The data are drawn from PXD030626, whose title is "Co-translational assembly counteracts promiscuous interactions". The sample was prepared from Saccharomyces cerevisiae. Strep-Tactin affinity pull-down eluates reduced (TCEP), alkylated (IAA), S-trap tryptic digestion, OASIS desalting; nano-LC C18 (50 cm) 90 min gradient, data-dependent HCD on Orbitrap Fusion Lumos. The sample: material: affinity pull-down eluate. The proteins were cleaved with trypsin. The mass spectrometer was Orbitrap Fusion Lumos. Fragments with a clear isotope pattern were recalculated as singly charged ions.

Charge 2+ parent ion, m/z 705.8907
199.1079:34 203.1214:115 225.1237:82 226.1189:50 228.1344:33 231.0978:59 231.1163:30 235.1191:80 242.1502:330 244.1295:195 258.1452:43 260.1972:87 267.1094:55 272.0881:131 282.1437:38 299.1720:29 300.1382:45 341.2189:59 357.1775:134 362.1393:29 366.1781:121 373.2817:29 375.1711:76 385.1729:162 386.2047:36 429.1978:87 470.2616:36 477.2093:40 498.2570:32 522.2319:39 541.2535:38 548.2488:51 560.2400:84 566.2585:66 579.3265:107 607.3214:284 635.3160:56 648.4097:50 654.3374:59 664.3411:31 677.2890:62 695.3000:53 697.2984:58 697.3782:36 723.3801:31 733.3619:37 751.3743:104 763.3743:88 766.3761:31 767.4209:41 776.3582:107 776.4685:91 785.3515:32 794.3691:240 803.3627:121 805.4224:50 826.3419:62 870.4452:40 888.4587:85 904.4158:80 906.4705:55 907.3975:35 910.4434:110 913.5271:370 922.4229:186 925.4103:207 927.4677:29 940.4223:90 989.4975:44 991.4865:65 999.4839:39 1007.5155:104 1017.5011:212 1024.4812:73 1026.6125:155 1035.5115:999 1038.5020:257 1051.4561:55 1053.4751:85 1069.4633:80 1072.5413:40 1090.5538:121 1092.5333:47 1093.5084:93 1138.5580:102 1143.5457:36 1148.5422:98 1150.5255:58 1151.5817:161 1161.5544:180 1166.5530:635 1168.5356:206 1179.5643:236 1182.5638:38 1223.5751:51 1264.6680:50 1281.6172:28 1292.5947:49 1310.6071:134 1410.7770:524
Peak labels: 260.1972: y2, 373.2817: y3, 648.4097: y5, 776.4685: y6, 913.5271: y7, 1026.6125: y8, 272.0881: b2, 385.1729: b3, 498.2570: b4, 635.3160: b5, 763.3743: b6, 910.4434: b7, 1038.5020: b8, 1151.5817: b9, 1264.6680: b10, 357.1775: a3, 470.2616: a4, 607.3214: a5, 697.3782: parent-NH3 2+, 1410.7770: parent
Proposed sequence: (fo)-ENLLHQFQILK
Estimated confidence: favoured, 75%
Other possibilities: none of these - outside chance, 25%
Precursor neutral mass: 1409.767 Da